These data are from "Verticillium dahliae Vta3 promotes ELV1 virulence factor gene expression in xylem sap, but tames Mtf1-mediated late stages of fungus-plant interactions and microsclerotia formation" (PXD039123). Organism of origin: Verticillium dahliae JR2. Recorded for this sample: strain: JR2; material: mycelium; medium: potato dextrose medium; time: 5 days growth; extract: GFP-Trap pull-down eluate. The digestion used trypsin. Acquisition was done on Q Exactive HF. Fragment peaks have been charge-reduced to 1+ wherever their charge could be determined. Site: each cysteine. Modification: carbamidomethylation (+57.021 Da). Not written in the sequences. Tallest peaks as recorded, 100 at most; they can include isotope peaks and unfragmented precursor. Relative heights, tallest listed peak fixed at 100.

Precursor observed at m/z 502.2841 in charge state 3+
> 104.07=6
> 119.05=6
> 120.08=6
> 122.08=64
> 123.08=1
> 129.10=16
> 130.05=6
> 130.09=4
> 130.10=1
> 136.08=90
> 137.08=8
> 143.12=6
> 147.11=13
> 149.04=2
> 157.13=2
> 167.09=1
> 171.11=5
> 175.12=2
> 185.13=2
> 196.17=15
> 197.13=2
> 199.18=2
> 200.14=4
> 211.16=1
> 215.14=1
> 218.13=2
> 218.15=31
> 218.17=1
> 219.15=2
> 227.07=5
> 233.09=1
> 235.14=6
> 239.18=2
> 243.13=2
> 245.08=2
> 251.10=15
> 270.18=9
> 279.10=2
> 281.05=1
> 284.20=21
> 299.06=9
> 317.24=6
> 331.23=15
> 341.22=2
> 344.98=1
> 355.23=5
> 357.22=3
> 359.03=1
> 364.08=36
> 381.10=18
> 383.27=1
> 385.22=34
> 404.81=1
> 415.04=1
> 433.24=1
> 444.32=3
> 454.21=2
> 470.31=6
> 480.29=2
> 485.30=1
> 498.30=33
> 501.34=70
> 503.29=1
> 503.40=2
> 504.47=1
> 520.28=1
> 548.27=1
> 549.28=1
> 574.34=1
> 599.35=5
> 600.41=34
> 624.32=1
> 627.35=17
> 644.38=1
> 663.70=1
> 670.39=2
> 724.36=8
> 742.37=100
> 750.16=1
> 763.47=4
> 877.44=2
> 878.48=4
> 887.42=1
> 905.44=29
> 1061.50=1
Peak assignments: 742.37 b_6; 136.08 imm Y; 600.41 y_6; 385.22 b_3; 498.30 b_4; 218.15 y_2; 905.44 b_7; 284.20 internal-GLI; 627.35 b_5; 129.10 y_1-H2O; 331.23 y_3; 251.10 internal-DY-CO; 147.11 y_1; 270.18 internal-VGL; 137.08 imm Y iso1; 724.36 b_6-H2O; 470.31 a_4; 143.12 internal-GL-CO; 120.08 b_2-NH3++; 355.23 internal-GLIA; 171.11 internal-GL; 599.35 a_5; 227.07 internal-ED-H2O; 130.09 y_1-NH3; 200.14 y_2-H2O; 763.47 y_7; 357.22 a_3; 444.32 y_4; 219.15 y_2 iso1; 480.29 b_4-H2O; 157.13 internal-IA-CO; 279.10 internal-DY; 245.08 internal-ED; 243.13 internal-EL; 185.13 internal-IA; 887.42 b_7-H2O; 215.14 internal-EL-CO; 383.27 internal-VGLI; 433.24 internal-YVGL; 130.10 y_1-H2O iso1
Shortlist: {"RVELEDYVGLIAK": "firm"}
PTMs: none | Chemical formula: C68H113N17O21 | Theoretical neutral mass: 1503.8297 Da | Error: +0.5 ppm | Protein: Fimbrin (BJF96_g999, A0A2J8DWM2) | Species: Verticillium dahliae